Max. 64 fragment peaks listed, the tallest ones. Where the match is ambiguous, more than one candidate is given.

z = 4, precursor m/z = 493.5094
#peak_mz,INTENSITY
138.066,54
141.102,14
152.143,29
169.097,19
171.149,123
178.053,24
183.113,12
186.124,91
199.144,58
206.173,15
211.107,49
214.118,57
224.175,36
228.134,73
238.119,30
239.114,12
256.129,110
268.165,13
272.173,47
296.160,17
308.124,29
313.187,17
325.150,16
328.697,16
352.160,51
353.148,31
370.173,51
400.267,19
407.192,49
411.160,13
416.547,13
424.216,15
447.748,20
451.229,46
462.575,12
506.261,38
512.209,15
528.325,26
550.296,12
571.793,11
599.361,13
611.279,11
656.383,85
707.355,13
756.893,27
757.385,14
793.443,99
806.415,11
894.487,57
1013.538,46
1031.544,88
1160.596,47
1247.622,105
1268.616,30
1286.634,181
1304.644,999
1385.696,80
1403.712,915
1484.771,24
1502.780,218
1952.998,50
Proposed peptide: [Formyl]-NLNVVVGSEHTHGAQKPR
Reliability: 60%
Fragment annotation:
171.15,int VV-CO
186.12,int NV-CO
199.14,int VV
214.12,int NV
228.13,a2
238.12,b2-H2O
239.11,int HT
256.13,b2
272.17,y2
313.19,int NVV
328.70,y6²⁺
352.16,b3-H2O
353.15,b3-NH3
370.17,b3
400.27,y3
411.16,int GSEH
416.55,y11³⁺
447.75,y8²⁺
451.23,b4-H2O
528.33,y4
550.30,b5-H2O
571.79,y10-H2O²⁺
599.36,y5
656.38,y6
793.44,y7
894.49,y8
1013.54,y9-H2O
1031.54,y9
1160.60,y10
1247.62,y11
1286.63,y12-H2O
1304.64,y12
1385.70,y13-H2O
1403.71,y13
1484.77,y14-H2O
1502.78,y14

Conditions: The sample was prepared from Flavobacterium johnsoniae. Experimental condition: strain: CJ1827 (streptomycin-resistant derivative of ATCC 17061); material: cell lysate; medium: Casitone Yeast Extract (CYE); extract: anti-GFP co-immunoprecipitation after DSSO cross-linking. The digesting enzyme was trypsin. MS/MS acquired on Q Exactive Plus. Fragment m/z values are singly charged equivalents where a charge could be assigned, and as recorded otherwise.